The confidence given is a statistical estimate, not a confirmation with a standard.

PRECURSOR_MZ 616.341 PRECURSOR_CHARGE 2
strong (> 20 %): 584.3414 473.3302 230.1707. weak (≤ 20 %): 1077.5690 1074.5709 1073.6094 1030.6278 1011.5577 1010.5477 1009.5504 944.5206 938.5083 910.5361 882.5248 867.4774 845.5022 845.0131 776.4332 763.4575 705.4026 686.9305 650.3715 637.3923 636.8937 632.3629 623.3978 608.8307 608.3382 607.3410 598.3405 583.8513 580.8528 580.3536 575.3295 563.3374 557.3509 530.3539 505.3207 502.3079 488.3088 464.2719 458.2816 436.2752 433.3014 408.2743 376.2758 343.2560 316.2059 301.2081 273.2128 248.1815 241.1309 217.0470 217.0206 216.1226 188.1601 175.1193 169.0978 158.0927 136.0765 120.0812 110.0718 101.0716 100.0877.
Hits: {"(+229.16)-AYVSLFM(+15.99)R": 0.99}
PTMs: a TMT 6/10/11-plex tag on the N-terminus and oxidation on M7
Elemental formula: C54[13C]4H91N12[15N]O14S
Calculated monoisotopic mass: 1230.6634 Da
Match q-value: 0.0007
Precursor neutral mass: 1230.667 Da
Residues whose order the peaks leave open: F6-M7
Fragment matches: {"imm F": 120.0812, "imm Y": 136.0765, "y1-NH3": 158.0927, "y1": 175.1193, "tag ion": 230.1707, "a1": 273.2128, "b1": 301.2081, "a2": 436.2752, "b2": 464.2719, "b3": 563.3374, "p-CH4SO^2": 584.3414, "p-H2O^2": 607.3410, "b4-H2O": 632.3629, "b4": 650.3715, "b5": 763.4575, "y7-CH4SO": 867.4774}

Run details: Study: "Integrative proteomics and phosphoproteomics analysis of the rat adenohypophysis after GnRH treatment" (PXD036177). The sample derives from Rattus norvegicus. Sample conditions: material: adenohypophysis; multiplexed conditions: negative control and GnRH (gonadorelin) treated. The enzyme used for digestion was trypsin. Instrument: Q Exactive HF, HCD.